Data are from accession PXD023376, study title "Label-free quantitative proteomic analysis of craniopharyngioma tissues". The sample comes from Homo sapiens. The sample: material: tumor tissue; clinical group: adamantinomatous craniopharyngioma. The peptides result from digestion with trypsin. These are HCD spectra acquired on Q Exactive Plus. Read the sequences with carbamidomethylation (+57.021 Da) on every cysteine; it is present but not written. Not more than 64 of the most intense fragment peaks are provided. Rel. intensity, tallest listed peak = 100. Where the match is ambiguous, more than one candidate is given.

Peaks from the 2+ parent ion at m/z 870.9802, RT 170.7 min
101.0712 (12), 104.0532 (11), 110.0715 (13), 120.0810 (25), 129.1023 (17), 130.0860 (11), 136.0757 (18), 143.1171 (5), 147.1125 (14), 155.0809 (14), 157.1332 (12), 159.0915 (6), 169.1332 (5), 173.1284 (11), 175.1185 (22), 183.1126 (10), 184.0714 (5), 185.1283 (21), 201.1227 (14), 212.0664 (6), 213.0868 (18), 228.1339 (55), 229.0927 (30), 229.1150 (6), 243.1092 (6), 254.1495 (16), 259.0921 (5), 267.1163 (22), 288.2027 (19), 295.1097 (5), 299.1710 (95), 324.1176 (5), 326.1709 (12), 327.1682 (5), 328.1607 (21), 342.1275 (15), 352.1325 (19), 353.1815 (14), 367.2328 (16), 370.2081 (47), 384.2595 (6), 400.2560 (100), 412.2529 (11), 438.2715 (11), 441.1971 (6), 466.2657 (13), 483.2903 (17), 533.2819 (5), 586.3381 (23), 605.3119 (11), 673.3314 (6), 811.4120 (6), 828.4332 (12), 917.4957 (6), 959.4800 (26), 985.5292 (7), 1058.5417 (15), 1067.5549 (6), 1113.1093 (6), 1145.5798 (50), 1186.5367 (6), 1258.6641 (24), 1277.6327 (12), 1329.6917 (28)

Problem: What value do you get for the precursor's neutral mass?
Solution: The m/z less the proton mass (1.00728), all multiplied by 2, is 1739.946 Da.

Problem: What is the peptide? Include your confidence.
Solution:
1) LNALAISVMNQWPGVK	0.99

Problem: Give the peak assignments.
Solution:
ion	m/z
Q immonium	101.0712
M immonium	104.0532
y1-H2O	129.1023
y1-NH3	130.0860
y1	147.1125
internal PG	155.0809
internal AL-CO	157.1332
W immonium	159.0915
internal IS-CO	173.1284
internal IS-H2O	183.1126
internal AL	185.1283
internal IS	201.1227
b2	228.1339
internal NQ	243.1092
internal PGV	254.1495
b3	299.1710
internal NALA	370.2081
a4	384.2595
y4	400.2560
b4	412.2529
b5-NH3	466.2657
b5	483.2903
y5	586.3381
y7-NH3	811.4120
y7	828.4332
y8	959.4800
y9	1058.5417
y10	1145.5798
y11	1258.6641
y12	1329.6917

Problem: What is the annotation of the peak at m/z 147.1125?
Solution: m/z 147.1125 corresponds to y1, i.e. the last residue (K), charge 1+.